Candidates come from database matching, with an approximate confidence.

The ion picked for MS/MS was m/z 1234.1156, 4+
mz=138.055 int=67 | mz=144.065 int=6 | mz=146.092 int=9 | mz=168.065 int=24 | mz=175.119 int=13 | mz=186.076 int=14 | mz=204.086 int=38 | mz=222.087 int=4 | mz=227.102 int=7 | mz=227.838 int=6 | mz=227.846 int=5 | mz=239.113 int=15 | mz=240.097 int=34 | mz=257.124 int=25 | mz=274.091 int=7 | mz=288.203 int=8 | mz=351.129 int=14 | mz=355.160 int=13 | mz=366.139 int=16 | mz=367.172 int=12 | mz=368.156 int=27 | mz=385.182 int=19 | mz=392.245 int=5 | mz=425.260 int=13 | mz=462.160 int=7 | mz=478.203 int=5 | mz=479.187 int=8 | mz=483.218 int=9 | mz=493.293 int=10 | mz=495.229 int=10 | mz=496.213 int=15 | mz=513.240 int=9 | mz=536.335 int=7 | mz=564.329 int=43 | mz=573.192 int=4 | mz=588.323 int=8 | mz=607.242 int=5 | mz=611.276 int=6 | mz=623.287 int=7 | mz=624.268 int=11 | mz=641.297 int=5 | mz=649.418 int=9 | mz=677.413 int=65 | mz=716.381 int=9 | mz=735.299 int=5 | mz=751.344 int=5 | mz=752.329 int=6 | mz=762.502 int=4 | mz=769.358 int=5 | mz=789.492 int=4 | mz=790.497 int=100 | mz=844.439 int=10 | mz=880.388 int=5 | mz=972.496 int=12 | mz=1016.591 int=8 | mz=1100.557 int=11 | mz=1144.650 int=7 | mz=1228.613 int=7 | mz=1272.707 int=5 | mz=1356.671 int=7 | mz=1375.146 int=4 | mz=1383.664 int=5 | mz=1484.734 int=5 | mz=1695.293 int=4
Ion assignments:
175.119 → y1
227.102 → internal PE
257.124 → internal QQ
288.203 → y2
355.160 → internal PEQ
385.182 → internal QQQ
392.245 → b1
425.260 → y3
483.218 → internal PEQQ
493.293 → b2
513.240 → internal QQQQ
536.335 → a3
564.329 → b3
588.323 → y4
611.276 → internal PEQQQ
649.418 → a4
677.413 → b4
716.381 → y5
762.502 → a5
790.497 → b5
844.439 → y6
972.496 → y7
1016.591 → b7
1100.557 → y8
1144.650 → b8
1228.613 → y9
1272.707 → b9
1356.671 → y10
1484.734 → y11
Best hit: [TMTpro]-STAILPEQQQQQQQQQQQQQQQQQQQQQQQQQQYHIR, near certain, 99%
Formula: C197[13C]7H327N69[15N]2O72
Precursor mass error: +1.0 ppm
Cleavages seen: 19 of 36
Source protein: Mediator of RNA polymerase II transcription subunit 12 (MED12, Q93074)
Position in protein: 2044-2080
Taxon: Homo sapiens
Measured neutral mass: 4932.433 Da

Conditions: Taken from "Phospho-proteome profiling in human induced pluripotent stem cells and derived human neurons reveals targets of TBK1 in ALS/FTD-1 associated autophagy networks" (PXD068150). The sample was taken from Homo sapiens. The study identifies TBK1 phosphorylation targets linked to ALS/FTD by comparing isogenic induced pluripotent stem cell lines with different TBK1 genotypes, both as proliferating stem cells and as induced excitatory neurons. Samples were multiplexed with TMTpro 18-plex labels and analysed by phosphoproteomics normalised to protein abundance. The sample: method: TMTpro 18-plex, Orbitrap HCD MS2. The proteins underwent trypsin digestion. Peptides were fragmented with HCD.